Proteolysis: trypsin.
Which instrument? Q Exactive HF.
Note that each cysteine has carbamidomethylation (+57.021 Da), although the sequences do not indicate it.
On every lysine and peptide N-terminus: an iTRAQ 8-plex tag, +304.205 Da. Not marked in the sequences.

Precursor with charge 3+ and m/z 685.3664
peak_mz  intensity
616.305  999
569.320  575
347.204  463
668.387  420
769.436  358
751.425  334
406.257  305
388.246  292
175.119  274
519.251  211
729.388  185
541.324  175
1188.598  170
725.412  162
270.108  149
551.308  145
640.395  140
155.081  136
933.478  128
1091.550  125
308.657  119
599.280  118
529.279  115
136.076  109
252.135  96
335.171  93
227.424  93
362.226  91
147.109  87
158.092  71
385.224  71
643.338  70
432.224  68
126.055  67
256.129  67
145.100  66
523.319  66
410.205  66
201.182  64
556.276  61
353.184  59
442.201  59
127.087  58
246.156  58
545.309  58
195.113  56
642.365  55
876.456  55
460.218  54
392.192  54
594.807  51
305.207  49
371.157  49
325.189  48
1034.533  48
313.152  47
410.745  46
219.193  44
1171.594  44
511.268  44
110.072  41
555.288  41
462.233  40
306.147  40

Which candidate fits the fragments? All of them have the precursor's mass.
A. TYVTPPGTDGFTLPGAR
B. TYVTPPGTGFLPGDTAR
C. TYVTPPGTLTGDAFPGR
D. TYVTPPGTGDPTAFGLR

B, peptide TYVTPPGTGFLPGDTAR. A count of matched b and y ions gives 12 for A, 19 for B, 11 for C and 12 for D.

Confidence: 99%
Interpreted peaks:
127.09: internal PG-CO
136.08: Imm-Y
155.08: internal PG
158.09: y1-NH3
175.12: y1
195.11: internal PP
246.16: y2
252.14: internal PPG
256.13: internal PGT
270.11: internal PGD
306.15: internal TGF
308.66: y6^2
313.15: internal PGTG
347.20: y3
353.18: internal TPPG
371.16: internal PGDT
406.26: b1
410.21: internal PPGTG
460.22: internal PGTGF
462.23: y4
519.25: y5
541.32: a2
551.31: b2-H2O
569.32: b2
594.81: y12^2
599.28: y6-NH3
616.31: y6
640.40: a3
643.34: y13^2
668.39: b3
729.39: y7
751.43: b4-H2O
769.44: b4
876.46: y8
933.48: y9
1034.53: y10
1091.55: y11
1188.60: y12